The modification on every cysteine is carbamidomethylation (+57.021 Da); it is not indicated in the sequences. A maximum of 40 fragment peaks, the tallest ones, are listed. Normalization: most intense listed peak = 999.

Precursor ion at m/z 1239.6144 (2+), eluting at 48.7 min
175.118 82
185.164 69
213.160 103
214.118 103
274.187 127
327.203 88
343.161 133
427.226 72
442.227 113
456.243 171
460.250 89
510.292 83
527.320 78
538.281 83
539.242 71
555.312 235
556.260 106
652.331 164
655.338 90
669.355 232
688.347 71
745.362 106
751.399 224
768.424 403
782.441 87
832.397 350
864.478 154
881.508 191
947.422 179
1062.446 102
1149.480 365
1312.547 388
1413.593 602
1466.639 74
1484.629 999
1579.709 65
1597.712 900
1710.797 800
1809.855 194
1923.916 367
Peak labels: 175.118 -> y1+ | 274.187 -> y2+ | 460.250 -> y4+ | 688.347 -> y6+ | 745.362 -> y7+ | 832.397 -> y8+ | 947.422 -> y9+ | 1062.446 -> y10+ | 1149.480 -> y11+ | 1312.547 -> y12+ | 1413.593 -> y13+ | 1484.629 -> y14+ | 1597.712 -> y15+ | 1710.797 -> y16+ | 1809.855 -> y17+ | 1923.916 -> y18+ | 213.160 -> b2+ | 456.243 -> b4+ | 555.312 -> b5+ | 669.355 -> b6+ | 768.424 -> b7+ | 881.508 -> b8+ | 1579.709 -> y15-H2O+ | 538.281 -> b5-NH3+ | 652.331 -> b6-NH3+ | 751.399 -> b7-NH3+ | 864.478 -> b8-NH3+ | 185.164 -> a2+ | 527.320 -> a5+ | 214.118 -> internal NV | 327.203 -> internal NVI | 343.161 -> internal VEN | 427.226 -> internal NVNV | 442.227 -> internal VENV
Peptide matches: {"IVENVNVIIATYSDDSGPMGEVR": "very strong"}
Modifications: none
Monoisotopic mass: 2477.2108 Da
Error: +1.4 ppm
Backbone bonds with an ion: 18 of 22
Residues whose order the peaks leave open: I1-V2, E3-N4, P18-M19, G20-E21

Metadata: Digestion enzyme: trypsin. Instrument | Q Exactive Plus.